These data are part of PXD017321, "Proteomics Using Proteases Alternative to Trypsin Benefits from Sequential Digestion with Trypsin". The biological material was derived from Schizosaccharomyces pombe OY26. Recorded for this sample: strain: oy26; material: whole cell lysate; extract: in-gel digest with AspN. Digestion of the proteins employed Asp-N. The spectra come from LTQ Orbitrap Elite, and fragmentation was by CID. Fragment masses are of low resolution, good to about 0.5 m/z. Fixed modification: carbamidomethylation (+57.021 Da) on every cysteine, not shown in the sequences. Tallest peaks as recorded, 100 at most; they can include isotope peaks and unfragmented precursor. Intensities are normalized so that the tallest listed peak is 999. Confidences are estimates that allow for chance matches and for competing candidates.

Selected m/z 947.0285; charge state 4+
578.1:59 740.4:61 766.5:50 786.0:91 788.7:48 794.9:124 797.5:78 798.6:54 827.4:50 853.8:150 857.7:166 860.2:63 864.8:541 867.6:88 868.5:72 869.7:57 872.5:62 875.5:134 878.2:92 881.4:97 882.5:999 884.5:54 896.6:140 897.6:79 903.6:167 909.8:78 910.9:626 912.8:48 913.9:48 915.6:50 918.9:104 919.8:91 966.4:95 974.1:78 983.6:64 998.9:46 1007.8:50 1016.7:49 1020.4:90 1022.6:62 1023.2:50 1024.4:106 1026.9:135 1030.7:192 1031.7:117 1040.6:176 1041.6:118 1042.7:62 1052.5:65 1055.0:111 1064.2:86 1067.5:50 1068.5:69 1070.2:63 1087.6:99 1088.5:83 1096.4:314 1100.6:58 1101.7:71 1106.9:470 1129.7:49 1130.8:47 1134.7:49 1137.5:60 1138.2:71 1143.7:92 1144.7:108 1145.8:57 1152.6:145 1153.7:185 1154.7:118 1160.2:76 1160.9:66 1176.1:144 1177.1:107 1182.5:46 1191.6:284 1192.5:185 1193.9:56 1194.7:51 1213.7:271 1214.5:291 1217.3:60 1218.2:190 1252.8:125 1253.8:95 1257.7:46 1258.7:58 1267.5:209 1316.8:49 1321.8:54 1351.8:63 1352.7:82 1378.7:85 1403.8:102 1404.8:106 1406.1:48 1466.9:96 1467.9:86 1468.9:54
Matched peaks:
y7: 766.5
y8: 867.6
y9: 1030.7
y10: 1143.7
y12: 1403.8
y15^2+: 910.9
y21^2+: 1217.3
y23^3+: 878.2
b7: 740.4
b8: 797.5
b9: 896.6
b11: 1040.6
b12: 1153.7
b13: 1252.8
b14: 1351.8
b15: 1466.9
b22^2+: 1134.7
b23^2+: 1191.6
b34^3+: 1213.7
b11-H2O: 1022.6
b9 iso1: 897.6
y9 iso1: 1031.7
b11 iso1: 1041.6
b12 iso1: 1154.7
b13 iso1: 1253.8
y12 iso1: 1404.8
b15 iso1: 1467.9
Call: DAVRVAQGVSGLVVDKGSLLRFLPYLYTGLQHALQ selected as M+1 (prob. 0.70); DAVRVAQGVSGLVVDKGSLLR[+0.9840]FLPYLYTGLQHALQ (prob. 0.10); other (prob. 0.20)
Either deamidation, or the instrument picked a heavier isotope.